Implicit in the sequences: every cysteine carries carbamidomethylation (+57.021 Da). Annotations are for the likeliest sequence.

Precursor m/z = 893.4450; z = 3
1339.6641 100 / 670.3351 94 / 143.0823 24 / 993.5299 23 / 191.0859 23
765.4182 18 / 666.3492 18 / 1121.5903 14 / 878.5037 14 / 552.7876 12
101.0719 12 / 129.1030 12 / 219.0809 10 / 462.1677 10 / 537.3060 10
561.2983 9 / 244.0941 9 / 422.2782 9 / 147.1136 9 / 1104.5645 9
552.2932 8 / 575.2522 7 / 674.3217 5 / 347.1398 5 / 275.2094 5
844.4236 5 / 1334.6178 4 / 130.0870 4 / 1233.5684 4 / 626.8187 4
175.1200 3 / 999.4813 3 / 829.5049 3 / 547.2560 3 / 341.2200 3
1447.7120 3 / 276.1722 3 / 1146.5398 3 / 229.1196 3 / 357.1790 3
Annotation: {"101.0719": "imm Q", "129.1030": "a1+", "130.0870": "y1-NH3+", "147.1136": "y1+", "191.0859": "SM-CO internal", "219.0809": "SM internal", "229.1196": "DL internal", "244.0941": "QD internal", "275.2094": "y2+", "276.1722": "FK internal", "347.1398": "SMQ internal", "357.1790": "NLE internal", "422.2782": "y3+", "462.1677": "SMQD internal", "537.3060": "y4+", "552.2932": "y9-H2O++", "552.7876": "y9-NH3++", "561.2983": "y9++", "626.8187": "y10++", "666.3492": "y5+", "670.3351": "b6+", "765.4182": "y6+", "878.5037": "y7+", "993.5299": "y8+", "1104.5645": "y9-NH3+", "1121.5903": "y9+", "1339.6641": "y11+"}
Putative peptide: [Carbamyl]-LGERGNLEGELKSMQDLVEDFKK 90%
Modified residues: carbamylation on the N-terminus
Elemental formula: C114H188N32O40S
Monoisotopic mass: 2677.3381 Da
Mass error: -9.3 ppm
Matched intensity: 87%
Protein: Keratin, type II cytoskeletal 2 oral (KRT76, Q01546)
Observed mass: 2677.313 Da
Residues the ladder does not order: L1-N6, L7-K12

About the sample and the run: The sample was obtained from Homo sapiens. Conditions of this sample: material: saliva; clinical group: healthy. How were the ions fragmented? By HCD.